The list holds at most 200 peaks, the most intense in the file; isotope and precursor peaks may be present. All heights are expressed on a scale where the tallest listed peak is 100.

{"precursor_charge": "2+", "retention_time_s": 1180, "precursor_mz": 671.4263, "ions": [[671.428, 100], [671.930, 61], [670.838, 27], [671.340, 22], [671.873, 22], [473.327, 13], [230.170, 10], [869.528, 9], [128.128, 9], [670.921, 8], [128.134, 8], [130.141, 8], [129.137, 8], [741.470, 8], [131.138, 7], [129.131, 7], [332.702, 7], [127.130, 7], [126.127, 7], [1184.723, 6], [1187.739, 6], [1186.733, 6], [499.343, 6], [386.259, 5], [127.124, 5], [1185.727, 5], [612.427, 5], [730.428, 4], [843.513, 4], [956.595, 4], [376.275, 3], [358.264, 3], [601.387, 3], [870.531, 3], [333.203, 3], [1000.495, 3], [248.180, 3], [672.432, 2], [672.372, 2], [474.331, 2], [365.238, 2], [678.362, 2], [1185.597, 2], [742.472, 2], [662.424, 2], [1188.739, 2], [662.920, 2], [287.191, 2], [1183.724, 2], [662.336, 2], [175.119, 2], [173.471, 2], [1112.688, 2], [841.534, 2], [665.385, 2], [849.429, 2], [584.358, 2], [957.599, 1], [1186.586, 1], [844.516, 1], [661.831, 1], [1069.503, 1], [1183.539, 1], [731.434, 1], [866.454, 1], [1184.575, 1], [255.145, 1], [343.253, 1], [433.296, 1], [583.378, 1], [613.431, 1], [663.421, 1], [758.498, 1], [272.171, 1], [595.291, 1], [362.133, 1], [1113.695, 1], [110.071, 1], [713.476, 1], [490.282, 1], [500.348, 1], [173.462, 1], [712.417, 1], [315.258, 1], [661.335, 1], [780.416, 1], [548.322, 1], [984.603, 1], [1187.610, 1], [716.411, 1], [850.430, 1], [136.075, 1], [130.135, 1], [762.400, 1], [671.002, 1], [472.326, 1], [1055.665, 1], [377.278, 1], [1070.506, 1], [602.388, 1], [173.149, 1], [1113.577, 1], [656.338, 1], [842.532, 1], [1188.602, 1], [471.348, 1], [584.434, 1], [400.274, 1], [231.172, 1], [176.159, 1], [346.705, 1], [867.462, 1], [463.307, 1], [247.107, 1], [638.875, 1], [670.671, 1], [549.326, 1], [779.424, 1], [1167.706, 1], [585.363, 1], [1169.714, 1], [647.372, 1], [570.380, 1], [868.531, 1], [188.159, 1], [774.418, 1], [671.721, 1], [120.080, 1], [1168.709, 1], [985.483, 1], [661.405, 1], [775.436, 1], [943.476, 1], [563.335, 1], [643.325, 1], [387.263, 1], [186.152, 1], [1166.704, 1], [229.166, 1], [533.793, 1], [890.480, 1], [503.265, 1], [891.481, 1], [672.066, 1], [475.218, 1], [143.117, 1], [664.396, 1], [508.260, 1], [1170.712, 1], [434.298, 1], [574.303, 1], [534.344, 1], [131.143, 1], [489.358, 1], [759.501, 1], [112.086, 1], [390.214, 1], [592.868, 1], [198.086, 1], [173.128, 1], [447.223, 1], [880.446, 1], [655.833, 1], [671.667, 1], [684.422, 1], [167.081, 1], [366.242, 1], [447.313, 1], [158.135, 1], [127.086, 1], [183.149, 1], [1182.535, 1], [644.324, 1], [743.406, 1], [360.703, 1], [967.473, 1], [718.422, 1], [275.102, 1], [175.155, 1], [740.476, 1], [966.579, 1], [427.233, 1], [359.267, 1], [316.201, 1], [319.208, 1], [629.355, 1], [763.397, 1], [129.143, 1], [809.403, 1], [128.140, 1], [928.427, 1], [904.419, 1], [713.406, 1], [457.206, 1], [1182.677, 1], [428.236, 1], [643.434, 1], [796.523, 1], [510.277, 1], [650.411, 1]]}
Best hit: [TMT6plex]-GVLLEQPK[TMT6plex] (almost certain)
Mods: a TMT 6/10/11-plex tag on the N-terminus and a TMT 6/10/11-plex tag on K8; Chemical formula: C56[13C]8H110N12[15N]2O16; Precursor error: -3.9 ppm; Explained intensity: 51%; Cleavages seen: 7 of 7; Measured neutral mass: 1340.838 Da; Order not shown by the fragments: none
Fragment assignments:
126.13	tag reporter
127.12	tag reporter
127.13	tag reporter
128.13	tag reporter
128.13	tag reporter
128.14	tag reporter
129.13	tag reporter
129.14	tag reporter
129.14	tag reporter
130.14	tag reporter
130.14	tag reporter
131.14	tag reporter
131.14	tag reporter
230.17	intact tag
231.17	intact tag M+1
287.19	b1
358.26	a2
359.27	a2 M+1
376.28	y1
377.28	y1 M+1
386.26	b2
387.26	b2 M+1
471.35	a3
473.33	y2
474.33	y2 M+1
499.34	b3
500.35	b3 M+1
583.38	y3-H2O
584.36	y3-NH3
584.43	a4
585.36	y3-NH3 M+1
601.39	y3
602.39	y3 M+1
612.43	b4
613.43	b4 M+1
662.42	p-H2O++
662.92	p-H2O++ M+1
663.42	p-H2O++ M+2
671.43	p++
712.42	y4-H2O
713.41	y4-NH3
713.48	a5
730.43	y4
731.43	y4 M+1
741.47	b5
742.47	b5 M+1
841.53	a6
842.53	a6 M+1
843.51	y5
844.52	y5 M+1
869.53	b6
870.53	b6 M+1
956.60	y6
957.60	y6 M+1
966.58	b7
1055.67	y7
Likely co-fragmented peptide: [TMT6plex]-IGYDMASK[TMT6plex] (2+), giving b2 400.27, y2 463.31, y3 534.34, b3 563.34, y4 665.39, b4 678.36, y5 780.42, b5 809.40, b6 880.45, y6 943.48, b7 967.47, y7 1000.50

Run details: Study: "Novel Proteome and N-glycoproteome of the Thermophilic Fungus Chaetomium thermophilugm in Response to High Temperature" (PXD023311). Sample from Thermochaetoides thermophila. Sample conditions: strain: CGMCC 3.17990; material: mycelium; medium: CCM medium; time: 3 days growth; temperature: 30, 50 and 55 °C mixed in one TMT set; fraction: 8. The protease used was trypsin. Fragmentation was carried out by HCD, with Q Exactive Plus as the instrument.